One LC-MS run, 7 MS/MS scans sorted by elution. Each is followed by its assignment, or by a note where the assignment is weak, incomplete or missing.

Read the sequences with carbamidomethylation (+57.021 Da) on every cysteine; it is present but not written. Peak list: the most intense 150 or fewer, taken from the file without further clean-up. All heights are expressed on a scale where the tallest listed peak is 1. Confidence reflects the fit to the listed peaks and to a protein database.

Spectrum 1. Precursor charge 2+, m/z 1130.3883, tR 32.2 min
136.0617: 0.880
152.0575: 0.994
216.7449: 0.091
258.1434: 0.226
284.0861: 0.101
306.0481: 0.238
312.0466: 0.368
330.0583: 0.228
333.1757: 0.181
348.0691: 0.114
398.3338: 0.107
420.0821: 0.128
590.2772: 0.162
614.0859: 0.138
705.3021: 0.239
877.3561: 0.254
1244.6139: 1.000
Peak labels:
* 258.1434 = b3
* 333.1757 = y3
* 590.2772 = y5
* 705.3021 = y6
* 877.3561 = y8
Assignment: TGVTSTS(+79.97)DS(+79.97)EEEGDDQEGEK
Certainty: less likely, 15%
Other contenders: TGVTS(+79.97)TSDS(+79.97)EEEGDDQEGEK (less likely, 15%); TGVTS(+79.97)TS(+79.97)DSEEEGDDQEGEK (less likely, 15%); TGVTST(+79.97)SDS(+79.97)EEEGDDQEGEK (less likely, 10%)

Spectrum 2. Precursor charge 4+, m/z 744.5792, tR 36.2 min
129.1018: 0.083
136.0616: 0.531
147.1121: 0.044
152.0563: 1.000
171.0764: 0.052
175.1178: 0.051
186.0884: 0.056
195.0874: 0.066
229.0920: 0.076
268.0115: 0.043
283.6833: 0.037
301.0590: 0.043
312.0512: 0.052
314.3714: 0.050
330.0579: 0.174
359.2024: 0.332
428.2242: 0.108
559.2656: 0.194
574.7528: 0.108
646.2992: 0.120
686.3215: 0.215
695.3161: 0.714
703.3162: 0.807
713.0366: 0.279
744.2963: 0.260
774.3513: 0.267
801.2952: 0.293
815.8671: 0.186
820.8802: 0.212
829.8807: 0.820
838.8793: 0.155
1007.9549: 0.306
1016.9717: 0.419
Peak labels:
* 175.1178 = y1
* 186.0884 = internal-GGA
* 359.2024 = y3
* 428.2242 = y4-H3PO4
* 559.2656 = y5-H3PO4
* 646.2992 = y6-H3PO4
* 695.3161 = b15²⁺
* 703.3162 = y7-H3PO4
* 774.3513 = y8-H3PO4
* 801.2952 = y7
* 829.8807 = b18-H2O²⁺
* 838.8793 = b18²⁺
* 1007.9549 = b22-H2O²⁺
* 1016.9717 = b22²⁺
Assignment: ESSAAQAGSHATHPGTSVLEGGAAGSMS(+79.97)PSR
Certainty: highly likely, 90%
Other contenders: none
PTMs: phosphorylation on S28 | Cleavages seen: 6 of 30 | From protein: NHS-like protein 1 (NHSL1, Q5SYE7) | Organism: Homo sapiens

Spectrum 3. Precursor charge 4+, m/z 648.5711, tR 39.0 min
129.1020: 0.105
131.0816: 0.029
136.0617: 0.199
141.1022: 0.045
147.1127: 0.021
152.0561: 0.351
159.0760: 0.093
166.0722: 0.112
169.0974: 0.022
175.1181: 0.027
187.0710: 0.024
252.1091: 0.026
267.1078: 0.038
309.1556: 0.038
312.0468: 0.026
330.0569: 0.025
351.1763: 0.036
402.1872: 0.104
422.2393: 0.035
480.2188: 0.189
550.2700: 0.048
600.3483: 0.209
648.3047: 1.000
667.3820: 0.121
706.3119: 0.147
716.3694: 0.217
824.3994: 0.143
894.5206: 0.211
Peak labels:
* 141.1022 = internal-PA-CO
* 169.0974 = internal-PA
* 175.1181 = y1
* 252.1091 = internal-NH
* 267.1078 = internal-HE
* 351.1763 = b3
* 402.1872 = b7²⁺
* 480.2188 = b4
* 600.3483 = y5
* 667.3820 = y13-H3PO4²⁺
* 706.3119 = b6
* 716.3694 = y13²⁺
* 894.5206 = y8-H3PO4
Assignment: VNHEPEPAGGATPGATLPKS(+79.97)PSQLR
Certainty: highly likely, 90%
Other contenders: none
PTMs: phosphorylation on S20 | Cleavages seen: 7 of 24 | From protein: Myc box-dependent-interacting protein 1 (BIN1, O00499) | Organism: Homo sapiens

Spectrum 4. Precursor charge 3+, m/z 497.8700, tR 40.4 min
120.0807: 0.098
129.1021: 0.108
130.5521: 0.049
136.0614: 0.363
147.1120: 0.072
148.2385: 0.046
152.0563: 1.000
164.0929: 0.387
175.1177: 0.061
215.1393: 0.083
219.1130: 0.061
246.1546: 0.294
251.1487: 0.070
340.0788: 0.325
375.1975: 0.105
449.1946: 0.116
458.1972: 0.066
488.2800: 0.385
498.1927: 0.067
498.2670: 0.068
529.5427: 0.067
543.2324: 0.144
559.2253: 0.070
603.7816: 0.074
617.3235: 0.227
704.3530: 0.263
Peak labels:
* 175.1177 = y1
* 246.1546 = y2
* 375.1975 = y3
* 488.2800 = y4
* 543.2324 = b5-H3PO4
* 617.3235 = y5
* 704.3530 = y6
Assignment: RMS(+79.97)ADM(+15.99)SEIEAR
Certainty: more likely than not, 80%
Other contenders: RM(+15.99)S(+79.97)ADMSEIEAR (less likely, 15%)
From protein: Mitogen-activated protein kinase kinase kinase 7 (MAP3K7, O43318) | Organism: Homo sapiens

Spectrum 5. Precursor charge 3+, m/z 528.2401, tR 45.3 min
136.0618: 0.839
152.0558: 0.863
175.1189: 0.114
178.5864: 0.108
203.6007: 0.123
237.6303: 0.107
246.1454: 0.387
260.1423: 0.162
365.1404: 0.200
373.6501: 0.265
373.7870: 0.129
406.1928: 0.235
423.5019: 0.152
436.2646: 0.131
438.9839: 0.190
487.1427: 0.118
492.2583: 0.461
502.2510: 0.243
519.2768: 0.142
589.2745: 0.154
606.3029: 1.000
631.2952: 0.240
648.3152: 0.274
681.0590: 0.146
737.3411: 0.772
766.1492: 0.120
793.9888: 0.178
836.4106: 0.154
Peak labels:
* 175.1189 = y1
* 203.6007 = y3²⁺
* 260.1423 = y4²⁺
* 406.1928 = y3
* 502.2510 = y4-NH3
* 519.2768 = y4
* 589.2745 = b10²⁺
Assignment: IKTSST(+79.97)KS(+79.97)AICAR
Certainty: less likely, 15%
Other contenders: IKTSS(+79.97)TKS(+79.97)AICAR (less likely, 15%); IKTS(+79.97)STKS(+79.97)AICAR (less likely, 15%); IKT(+79.97)SSTKS(+79.97)AICAR (less likely, 10%)

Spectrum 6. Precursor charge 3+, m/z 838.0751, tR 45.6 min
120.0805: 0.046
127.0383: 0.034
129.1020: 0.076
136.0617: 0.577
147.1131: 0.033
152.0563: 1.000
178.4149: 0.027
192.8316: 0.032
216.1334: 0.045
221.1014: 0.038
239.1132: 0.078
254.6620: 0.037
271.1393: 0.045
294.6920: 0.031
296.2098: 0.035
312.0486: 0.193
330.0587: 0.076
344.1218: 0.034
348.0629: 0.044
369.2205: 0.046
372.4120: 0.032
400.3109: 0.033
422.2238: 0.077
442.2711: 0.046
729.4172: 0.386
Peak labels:
* 120.0805 = imm(F)
* 129.1020 = y1-H2O
* 147.1131 = y1
* 216.1334 = y2-H2O
* 221.1014 = b2-H2O
* 239.1132 = b2
* 422.2238 = y4
* 729.4172 = y7
Assignment: HTTFEQPVFSVSKQS(+79.97)PPISTSK
Certainty: about even, 45%
Other contenders: HTTFEQPVFSVS(+79.97)KQSPPISTSK (less likely, 5%); HTTFEQPVFS(+79.97)VSKQSPPISTSK (less likely, 5%)

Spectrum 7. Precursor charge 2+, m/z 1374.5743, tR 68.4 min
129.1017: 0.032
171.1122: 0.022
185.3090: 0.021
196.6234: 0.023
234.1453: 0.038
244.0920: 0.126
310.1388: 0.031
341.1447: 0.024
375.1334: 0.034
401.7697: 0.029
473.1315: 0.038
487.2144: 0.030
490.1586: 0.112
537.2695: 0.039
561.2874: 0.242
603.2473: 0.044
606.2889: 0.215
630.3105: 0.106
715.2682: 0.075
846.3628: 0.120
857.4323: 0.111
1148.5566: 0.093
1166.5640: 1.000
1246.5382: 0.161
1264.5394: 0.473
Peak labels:
* 129.1017 = y1-H2O
* 234.1453 = y2
* 244.0920 = internal-DQ
* 310.1388 = internal-PPD
* 341.1447 = b4-H2O
* 375.1334 = internal-DQM
* 487.2144 = b5
* 490.1586 = internal-DQMD
* 537.2695 = internal-PPDLN
* 561.2874 = y5
* 630.3105 = y6-H3PO4
* 715.2682 = b7-H2O
* 846.3628 = b8
* 857.4323 = y8-H3PO4
* 1166.5640 = y11-H3PO4
* 1246.5382 = y11-H2O
* 1264.5394 = y11
Assignment: SGVDQMDLFGDMSTPPDLNS(+79.97)PTESK
Certainty: highly likely, 90%
Other contenders: none
PTMs: phosphorylation on S20 | Cleavages seen: 5 of 24 | From protein: Disabled homolog 2 (DAB2, P98082) | Organism: Homo sapiens

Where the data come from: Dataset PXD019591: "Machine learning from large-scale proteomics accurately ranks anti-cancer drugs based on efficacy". In terms of species, the sample is from Homo sapiens. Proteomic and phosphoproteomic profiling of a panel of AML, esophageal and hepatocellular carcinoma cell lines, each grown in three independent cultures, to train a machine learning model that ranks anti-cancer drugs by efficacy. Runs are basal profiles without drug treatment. Experimental condition: material: cancer cell line. Proteolysis was carried out with trypsin. Spectra were acquired on Q Exactive Plus.